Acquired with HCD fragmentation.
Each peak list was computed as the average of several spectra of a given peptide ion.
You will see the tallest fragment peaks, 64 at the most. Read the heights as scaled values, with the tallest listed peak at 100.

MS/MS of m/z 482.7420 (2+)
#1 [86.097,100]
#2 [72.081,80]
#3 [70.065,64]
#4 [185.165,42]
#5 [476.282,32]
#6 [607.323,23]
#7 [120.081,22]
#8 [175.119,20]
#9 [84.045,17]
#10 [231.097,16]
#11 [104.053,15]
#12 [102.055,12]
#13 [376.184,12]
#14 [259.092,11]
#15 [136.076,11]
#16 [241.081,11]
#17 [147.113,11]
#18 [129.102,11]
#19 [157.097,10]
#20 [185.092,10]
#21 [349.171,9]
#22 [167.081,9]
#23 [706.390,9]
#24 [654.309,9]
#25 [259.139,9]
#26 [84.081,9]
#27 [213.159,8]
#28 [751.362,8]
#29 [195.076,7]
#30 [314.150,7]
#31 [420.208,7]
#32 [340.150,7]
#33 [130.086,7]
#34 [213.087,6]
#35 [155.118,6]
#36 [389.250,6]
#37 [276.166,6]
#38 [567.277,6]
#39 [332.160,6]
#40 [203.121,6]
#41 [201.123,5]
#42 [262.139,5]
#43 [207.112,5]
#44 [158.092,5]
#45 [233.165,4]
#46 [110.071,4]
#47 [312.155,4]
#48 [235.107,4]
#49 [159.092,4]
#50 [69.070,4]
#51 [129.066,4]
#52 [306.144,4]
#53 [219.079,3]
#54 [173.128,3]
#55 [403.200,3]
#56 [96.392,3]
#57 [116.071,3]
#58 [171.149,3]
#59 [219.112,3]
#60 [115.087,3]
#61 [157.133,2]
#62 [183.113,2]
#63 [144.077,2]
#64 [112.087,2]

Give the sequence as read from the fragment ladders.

The precursor sits at m/z 482.7420 with charge 2+, so the neutral mass is 963.469 Da.

The y series is read from the C-terminus and starts from water plus a proton (19.018):
y1 175.119: +156.101 = R
y2 276.166: +101.047 = T
y3 389.250: +113.084 = L/I
y4 476.282: +87.032 = S
y5 607.323: +131.041 = M
y6 706.390: +99.067 = V
Going from the last y ion to the whole peptide (MH+): 258.09 = perhaps E + E

What the steps support is [gap 258.09]VMSLTR; they leave the rest open. Each L may be isoleucine.

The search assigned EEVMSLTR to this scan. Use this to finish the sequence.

EE weighs 258.085, for the gap of 258.09.
Total: 963.470 Da calculated, 963.469 Da from the precursor.

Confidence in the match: very high, 99%
Peaks accounted for: {"imm L/I": 86.097, "imm V": 72.081, "y4": 476.282, "y5": 607.323, "y1": 175.119, "imm E-18": 84.045, "a2": 231.097, "imm M": 104.053, "a1": 102.055, "b2": 259.092, "b2-18": 241.081, "y6": 706.390, "y2-17": 259.139, "internal-MSL-18": 314.150, "b3-18": 340.150, "y3": 389.250, "y2": 276.166, "internal-MSL": 332.160, "internal-SL": 201.123, "y1-17": 158.092, "internal-MS": 219.079, "internal-SL-28": 173.128, "internal-SL-18": 183.113, "imm R-17": 112.087}